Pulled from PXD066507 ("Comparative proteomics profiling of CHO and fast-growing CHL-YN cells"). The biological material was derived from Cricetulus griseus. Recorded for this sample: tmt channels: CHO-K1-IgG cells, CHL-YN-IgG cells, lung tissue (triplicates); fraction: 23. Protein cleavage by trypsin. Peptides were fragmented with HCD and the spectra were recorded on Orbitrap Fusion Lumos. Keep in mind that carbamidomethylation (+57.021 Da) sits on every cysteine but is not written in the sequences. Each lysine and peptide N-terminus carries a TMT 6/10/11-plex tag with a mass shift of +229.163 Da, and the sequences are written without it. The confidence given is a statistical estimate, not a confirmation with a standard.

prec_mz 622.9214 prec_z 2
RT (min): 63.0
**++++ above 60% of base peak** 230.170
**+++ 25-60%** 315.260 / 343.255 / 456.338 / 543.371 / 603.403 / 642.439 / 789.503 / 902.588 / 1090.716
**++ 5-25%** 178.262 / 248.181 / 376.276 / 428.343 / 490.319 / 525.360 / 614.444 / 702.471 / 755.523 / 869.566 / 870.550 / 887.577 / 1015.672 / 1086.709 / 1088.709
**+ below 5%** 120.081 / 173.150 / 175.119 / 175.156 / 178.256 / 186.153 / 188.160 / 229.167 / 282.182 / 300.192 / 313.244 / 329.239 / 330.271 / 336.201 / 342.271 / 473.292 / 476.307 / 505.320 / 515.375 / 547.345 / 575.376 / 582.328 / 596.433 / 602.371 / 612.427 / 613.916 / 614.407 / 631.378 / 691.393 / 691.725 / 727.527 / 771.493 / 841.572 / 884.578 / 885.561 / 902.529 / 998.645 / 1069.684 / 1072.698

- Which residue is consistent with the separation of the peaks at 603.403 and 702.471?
  Gap: 99.068 | Match: valine (V) | Residue mass: 99.068

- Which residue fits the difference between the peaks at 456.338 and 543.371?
  Here the gap is 87.033, a match for serine (S) with its residue mass of 87.032.

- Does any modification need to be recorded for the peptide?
  Nope.

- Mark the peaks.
  376.276: y1, 490.319: y2, 603.403: y3, 702.471: y4, 789.503: y5, 902.588: y6, 343.255: b1, 456.338: b2, 543.371: b3, 642.439: b4, 755.523: b5, 869.566: b6, 473.292: y2-NH3, 771.493: y5-H2O, 884.578: y6-H2O, 885.561: y6-NH3, 525.360: b3-H2O, 315.260: a1, 428.343: a2, 515.375: a3, 614.444: a4, 727.527: a5, 841.572: a6, 613.916: prec-H2O(2+), 614.407: prec-NH3(2+), 282.182: int ISV-H2O, 300.192: int ISV, 230.170: intact tag

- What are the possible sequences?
  LISVLNK
Certainty: 0.99
Alternatives: nothing close